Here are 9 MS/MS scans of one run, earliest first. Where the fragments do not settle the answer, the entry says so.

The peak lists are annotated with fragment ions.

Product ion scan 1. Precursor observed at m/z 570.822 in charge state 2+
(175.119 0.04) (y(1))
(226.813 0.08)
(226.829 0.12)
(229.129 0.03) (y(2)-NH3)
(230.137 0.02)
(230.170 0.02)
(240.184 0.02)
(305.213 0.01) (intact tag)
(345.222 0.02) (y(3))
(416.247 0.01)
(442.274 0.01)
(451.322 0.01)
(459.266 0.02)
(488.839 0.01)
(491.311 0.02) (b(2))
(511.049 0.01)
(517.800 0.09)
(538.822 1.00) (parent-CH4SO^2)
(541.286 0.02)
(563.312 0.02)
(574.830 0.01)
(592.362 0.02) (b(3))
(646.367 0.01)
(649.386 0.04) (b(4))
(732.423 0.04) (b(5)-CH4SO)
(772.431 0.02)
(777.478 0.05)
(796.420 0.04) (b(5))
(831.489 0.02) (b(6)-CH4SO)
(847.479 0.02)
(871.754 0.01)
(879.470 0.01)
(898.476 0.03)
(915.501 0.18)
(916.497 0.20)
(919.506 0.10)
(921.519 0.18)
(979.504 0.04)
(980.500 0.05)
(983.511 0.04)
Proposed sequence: [TMTpro]-SVTGM[Oxidation]VAR (probable)
Theoretical neutral mass: 1139.6293 Da
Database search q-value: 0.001
Measured neutral mass: 1139.629 Da
Order not fixed by the main ion series: S1-V2, V6-A7

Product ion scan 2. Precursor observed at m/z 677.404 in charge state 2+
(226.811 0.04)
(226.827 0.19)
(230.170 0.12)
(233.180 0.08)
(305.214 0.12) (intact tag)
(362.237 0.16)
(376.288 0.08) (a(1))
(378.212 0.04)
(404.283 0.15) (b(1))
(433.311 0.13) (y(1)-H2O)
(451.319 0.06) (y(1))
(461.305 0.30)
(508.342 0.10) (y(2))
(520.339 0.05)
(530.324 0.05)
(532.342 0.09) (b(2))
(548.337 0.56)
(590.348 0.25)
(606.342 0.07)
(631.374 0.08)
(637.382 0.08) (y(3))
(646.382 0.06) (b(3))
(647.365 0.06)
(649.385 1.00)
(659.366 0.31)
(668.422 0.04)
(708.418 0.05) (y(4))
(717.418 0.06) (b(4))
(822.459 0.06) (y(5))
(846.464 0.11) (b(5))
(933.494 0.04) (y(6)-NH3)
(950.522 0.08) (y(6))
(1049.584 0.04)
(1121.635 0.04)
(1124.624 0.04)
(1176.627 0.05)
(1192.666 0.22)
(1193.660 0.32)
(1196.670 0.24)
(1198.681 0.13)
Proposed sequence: [TMTpro]-VQNAEGK[TMTpro] (secure)
Theoretical neutral mass: 1352.7909 Da
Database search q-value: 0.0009
Measured neutral mass: 1352.793 Da
Order not fixed by the main ion series: none

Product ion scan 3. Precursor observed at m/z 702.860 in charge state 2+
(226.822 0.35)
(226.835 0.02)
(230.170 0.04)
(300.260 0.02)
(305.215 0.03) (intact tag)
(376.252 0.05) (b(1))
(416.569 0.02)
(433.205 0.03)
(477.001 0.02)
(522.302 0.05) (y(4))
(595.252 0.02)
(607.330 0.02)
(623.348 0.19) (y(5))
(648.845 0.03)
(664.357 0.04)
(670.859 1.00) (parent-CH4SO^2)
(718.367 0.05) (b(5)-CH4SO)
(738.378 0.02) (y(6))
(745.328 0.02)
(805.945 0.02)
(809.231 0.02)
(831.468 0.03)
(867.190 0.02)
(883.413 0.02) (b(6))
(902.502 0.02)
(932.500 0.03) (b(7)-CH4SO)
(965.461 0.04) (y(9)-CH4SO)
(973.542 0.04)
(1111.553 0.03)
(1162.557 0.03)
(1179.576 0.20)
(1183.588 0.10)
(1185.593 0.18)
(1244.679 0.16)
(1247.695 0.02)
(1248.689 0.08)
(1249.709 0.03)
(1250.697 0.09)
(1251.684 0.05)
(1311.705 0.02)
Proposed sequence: [TMTpro]-ASGM[Oxidation]DTLYAR (probable)
Theoretical neutral mass: 1403.7040 Da
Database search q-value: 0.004
Measured neutral mass: 1403.705 Da
Order not fixed by the main ion series: S2-M4, L7-R10

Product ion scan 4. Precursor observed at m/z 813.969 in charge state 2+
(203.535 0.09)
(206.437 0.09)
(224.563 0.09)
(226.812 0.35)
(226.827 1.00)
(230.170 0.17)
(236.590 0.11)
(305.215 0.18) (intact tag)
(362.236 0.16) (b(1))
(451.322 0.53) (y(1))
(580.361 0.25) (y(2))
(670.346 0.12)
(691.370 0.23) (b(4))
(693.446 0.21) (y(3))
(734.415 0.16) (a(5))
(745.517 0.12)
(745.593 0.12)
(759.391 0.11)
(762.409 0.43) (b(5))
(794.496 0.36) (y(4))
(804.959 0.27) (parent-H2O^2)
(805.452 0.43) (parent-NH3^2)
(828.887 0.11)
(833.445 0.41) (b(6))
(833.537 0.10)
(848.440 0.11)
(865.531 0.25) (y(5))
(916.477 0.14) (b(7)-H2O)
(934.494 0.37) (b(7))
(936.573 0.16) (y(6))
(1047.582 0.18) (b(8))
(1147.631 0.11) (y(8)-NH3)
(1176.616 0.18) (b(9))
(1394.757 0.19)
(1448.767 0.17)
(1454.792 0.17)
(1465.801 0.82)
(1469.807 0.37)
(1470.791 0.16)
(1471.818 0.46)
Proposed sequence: [TMTpro]-GTNNAATLEK[TMTpro] (secure)
Theoretical neutral mass: 1625.9234 Da
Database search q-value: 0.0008
Measured neutral mass: 1625.923 Da
Order not fixed by the main ion series: T2-N4

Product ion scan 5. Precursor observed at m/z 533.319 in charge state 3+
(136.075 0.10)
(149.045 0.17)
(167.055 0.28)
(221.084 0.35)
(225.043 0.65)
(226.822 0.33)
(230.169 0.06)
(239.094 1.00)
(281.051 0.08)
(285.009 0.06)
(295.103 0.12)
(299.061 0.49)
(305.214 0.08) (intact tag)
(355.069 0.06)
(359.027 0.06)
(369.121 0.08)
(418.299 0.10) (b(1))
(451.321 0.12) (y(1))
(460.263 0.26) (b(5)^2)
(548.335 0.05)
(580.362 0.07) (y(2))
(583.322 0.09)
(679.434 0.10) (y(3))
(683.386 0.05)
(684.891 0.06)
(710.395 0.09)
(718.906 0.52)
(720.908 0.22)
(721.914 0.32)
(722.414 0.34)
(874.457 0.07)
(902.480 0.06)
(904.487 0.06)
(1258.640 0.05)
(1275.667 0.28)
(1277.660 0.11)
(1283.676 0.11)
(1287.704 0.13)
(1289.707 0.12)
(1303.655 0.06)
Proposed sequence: [TMTpro]-LTREDVEK[TMTpro] (uncertain); else [TMTpro]-ITREDVEK[TMTpro] (uncertain)
Measured neutral mass: 1596.935 Da

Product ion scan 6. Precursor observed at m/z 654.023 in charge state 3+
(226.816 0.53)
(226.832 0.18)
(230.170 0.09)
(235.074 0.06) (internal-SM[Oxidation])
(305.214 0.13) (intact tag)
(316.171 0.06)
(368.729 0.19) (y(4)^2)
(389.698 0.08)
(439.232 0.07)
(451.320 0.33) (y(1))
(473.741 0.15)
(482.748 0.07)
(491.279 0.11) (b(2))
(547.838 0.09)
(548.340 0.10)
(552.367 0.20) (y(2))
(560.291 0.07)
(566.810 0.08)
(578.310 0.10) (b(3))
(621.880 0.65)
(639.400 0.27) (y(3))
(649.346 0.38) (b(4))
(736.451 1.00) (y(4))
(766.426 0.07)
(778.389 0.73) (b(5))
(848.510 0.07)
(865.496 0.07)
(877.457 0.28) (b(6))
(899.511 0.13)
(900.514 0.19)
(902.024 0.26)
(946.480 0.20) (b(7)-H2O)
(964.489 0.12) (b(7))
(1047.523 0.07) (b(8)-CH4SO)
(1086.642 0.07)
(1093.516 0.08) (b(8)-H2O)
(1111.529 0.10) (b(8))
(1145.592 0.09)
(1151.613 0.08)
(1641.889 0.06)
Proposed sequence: [TMTpro]-ADSAEVSM[Oxidation]IPSTK[TMTpro] (secure)
Theoretical neutral mass: 1959.0480 Da
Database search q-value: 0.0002
Measured neutral mass: 1959.047 Da
Order not fixed by the main ion series: A1-D2

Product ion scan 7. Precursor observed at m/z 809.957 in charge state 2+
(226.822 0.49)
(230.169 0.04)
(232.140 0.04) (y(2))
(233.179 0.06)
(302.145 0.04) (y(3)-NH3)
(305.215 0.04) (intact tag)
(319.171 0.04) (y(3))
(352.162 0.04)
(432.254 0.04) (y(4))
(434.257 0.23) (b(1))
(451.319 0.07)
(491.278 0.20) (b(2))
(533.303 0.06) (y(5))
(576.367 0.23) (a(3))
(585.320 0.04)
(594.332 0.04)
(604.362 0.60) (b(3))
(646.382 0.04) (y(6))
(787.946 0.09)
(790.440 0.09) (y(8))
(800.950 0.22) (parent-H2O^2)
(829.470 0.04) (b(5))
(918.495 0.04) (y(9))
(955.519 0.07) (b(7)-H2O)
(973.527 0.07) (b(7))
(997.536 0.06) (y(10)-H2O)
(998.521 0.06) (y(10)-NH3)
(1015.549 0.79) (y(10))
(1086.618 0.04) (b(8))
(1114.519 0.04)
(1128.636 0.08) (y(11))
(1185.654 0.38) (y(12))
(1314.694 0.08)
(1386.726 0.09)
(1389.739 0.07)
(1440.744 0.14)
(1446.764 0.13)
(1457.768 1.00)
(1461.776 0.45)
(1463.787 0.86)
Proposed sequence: [TMTpro]-EGLPQGSITLSGR (secure)
Theoretical neutral mass: 1617.9011 Da
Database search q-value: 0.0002
Measured neutral mass: 1617.899 Da
Order not fixed by the main ion series: G6-S7, G12-R13

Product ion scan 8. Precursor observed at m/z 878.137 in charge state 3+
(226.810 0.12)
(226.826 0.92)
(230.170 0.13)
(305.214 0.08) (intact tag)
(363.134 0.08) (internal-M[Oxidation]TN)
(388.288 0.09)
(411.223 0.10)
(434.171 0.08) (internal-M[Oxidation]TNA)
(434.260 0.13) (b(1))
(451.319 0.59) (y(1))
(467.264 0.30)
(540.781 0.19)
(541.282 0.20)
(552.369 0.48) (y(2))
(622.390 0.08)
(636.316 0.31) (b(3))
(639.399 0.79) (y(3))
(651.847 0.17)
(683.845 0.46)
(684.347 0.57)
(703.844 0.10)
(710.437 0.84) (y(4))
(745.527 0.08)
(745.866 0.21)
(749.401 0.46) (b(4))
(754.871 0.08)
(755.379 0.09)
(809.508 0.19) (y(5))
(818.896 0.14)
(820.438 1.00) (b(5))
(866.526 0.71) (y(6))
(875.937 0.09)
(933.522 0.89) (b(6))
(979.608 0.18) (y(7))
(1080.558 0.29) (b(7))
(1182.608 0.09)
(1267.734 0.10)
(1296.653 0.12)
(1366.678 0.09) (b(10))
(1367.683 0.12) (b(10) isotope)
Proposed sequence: [TMTpro]-ESDLALM[Oxidation]TNAGTEIGVASTK[TMTpro] (secure)
Theoretical neutral mass: 2631.3922 Da
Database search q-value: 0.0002
Measured neutral mass: 2631.389 Da
Order not fixed by the main ion series: S2-D3, T8-A10, G11-E13

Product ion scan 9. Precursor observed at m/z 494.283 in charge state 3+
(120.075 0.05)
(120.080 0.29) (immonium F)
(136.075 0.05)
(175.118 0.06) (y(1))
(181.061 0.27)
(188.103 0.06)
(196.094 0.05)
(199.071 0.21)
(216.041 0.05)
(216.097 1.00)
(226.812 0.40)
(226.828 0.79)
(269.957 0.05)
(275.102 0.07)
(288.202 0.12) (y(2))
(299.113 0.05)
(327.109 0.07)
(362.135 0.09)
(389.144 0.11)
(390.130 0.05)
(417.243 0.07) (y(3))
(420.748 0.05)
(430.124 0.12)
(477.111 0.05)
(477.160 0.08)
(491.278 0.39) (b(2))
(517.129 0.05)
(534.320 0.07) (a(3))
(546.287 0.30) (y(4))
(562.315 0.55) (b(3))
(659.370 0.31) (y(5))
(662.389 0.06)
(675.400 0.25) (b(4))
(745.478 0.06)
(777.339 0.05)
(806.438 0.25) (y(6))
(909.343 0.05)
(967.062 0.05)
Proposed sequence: [TMTpro]-ADAIFIEELR (secure)
Theoretical neutral mass: 1479.8258 Da
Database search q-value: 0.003
Measured neutral mass: 1479.827 Da
Order not fixed by the main ion series: A1-D2

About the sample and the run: enzyme=trypsin. Data acquired on Orbitrap Fusion Lumos.